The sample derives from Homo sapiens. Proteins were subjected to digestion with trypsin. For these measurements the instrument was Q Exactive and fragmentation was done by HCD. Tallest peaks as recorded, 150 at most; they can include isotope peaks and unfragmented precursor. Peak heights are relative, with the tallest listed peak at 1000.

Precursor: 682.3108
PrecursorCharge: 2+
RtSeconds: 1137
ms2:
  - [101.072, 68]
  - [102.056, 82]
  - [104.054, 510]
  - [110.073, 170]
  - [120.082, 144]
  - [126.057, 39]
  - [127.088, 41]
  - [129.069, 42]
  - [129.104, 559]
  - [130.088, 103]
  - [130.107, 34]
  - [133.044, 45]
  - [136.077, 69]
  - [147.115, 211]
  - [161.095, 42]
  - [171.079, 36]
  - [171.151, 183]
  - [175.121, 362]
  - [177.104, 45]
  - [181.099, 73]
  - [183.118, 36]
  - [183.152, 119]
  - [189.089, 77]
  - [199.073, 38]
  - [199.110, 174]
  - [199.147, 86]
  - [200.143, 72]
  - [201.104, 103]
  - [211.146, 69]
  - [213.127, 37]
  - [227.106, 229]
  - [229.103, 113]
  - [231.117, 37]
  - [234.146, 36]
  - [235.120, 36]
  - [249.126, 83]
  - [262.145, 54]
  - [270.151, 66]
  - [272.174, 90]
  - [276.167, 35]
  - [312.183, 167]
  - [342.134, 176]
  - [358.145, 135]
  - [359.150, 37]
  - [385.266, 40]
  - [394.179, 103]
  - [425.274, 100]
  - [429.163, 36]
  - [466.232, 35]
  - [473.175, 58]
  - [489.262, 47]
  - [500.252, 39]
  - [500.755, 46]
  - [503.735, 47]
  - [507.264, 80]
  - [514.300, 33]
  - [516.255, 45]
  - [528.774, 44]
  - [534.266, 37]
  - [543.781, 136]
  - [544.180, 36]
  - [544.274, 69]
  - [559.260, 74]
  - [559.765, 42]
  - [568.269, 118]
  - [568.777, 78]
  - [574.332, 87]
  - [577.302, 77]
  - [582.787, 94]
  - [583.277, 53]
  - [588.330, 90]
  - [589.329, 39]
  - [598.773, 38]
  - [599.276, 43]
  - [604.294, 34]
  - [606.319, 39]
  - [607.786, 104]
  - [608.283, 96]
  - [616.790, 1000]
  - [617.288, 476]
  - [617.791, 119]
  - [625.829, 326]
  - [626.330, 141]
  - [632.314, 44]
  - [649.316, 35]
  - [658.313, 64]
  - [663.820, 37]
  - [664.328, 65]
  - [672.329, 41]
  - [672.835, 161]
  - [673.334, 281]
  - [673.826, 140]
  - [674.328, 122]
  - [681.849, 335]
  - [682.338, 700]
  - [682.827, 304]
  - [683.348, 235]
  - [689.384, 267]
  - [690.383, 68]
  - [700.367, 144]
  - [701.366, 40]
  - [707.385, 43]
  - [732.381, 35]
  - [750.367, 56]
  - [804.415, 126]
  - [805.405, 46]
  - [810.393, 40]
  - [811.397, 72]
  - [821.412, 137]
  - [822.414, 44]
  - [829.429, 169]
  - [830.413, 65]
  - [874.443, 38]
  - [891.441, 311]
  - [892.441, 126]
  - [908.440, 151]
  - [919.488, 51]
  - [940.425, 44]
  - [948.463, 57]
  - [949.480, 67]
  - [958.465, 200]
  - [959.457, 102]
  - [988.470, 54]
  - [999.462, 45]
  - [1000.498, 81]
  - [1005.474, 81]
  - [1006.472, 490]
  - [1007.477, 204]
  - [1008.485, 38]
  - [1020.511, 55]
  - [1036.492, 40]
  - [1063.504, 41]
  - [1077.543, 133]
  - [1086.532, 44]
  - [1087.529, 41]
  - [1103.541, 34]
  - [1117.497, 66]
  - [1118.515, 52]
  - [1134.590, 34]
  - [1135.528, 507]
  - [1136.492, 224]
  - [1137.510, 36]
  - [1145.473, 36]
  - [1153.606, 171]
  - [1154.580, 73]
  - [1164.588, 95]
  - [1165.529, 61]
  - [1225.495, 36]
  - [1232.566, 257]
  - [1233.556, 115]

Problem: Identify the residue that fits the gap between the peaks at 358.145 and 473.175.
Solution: The spacing of 115.030 matches aspartate (D), whose residue mass is 115.027.

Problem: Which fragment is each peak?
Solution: immonium E (102.056), immonium M (104.054), immonium H (110.073), immonium Y (136.077), y1 (175.121), a2 (201.104), b2 (229.103), y2 (312.183), int(PED) (342.134), b3 (358.145), b3 iso1 (359.150), y3 (425.274), int(PEDS) (429.163), b4 (473.175), y8++ (503.735), y9-H2O++ (559.260), y9-H2O++ iso1 (559.765), y9++ (568.269), y4 (588.330), y4 iso1 (589.329), y10-H2O++ (607.786), y10-H2O++ iso1 (608.283), y10++ (616.790), y10++ iso1 (617.288), y10++ iso2 (617.791), y5 (689.384), y5 iso1 (690.383), y6 (804.415), y7 (891.441), y7 iso1 (892.441), y8-H2O (988.470), y8 (1006.472), y8 iso1 (1007.477), y8 iso2 (1008.485), y9-H2O (1117.497), y9 (1135.528), y10 (1232.566)

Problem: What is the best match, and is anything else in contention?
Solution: MPEDSDTYLHR (99%)

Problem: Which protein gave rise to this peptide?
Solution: ATP-dependent RNA helicase DDX39A (DDX39A, O00148), residues 363 to 373; number of other genes with the same peptide: 1.

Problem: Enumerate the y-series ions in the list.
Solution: y1, y2, y3, y4, y5, y6, y7, y8, y9 and y10.